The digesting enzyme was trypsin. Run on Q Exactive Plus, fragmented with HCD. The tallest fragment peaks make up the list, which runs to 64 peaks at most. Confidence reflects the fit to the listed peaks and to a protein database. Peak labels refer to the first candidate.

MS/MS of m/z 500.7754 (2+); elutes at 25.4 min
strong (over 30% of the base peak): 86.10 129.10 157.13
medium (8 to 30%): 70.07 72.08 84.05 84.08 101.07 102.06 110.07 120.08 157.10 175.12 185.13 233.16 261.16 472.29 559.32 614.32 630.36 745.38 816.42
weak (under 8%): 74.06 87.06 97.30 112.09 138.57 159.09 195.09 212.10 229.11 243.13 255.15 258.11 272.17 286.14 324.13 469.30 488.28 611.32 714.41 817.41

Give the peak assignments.
y1 +R at 175.12; y4 +ALE at 488.28; y5 +A at 559.32; y6 +A at 630.36; y7 +D at 745.38; y8 +A at 816.42; b2 +AL at 185.13; a2 at 157.13; internal-LE at 243.13; internal-ADA at 258.11; Imm-E-H2O at 84.05; Imm-L/I at 86.10; Imm-E at 102.06; Imm-R-NH3 at 112.09

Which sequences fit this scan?
ALADAAALER (99%)

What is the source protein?
histidine kinase (CCNA_02409, A0A0H3C903), residues 580 to 589.

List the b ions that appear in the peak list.
b2.

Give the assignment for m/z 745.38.
The ion at m/z 745.38 is y7, corresponding to the last 7 residues (DAAALER), charge 1+.

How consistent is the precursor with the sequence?
The theoretical value, m/z 500.7747, yields a relative error of +1.3 ppm.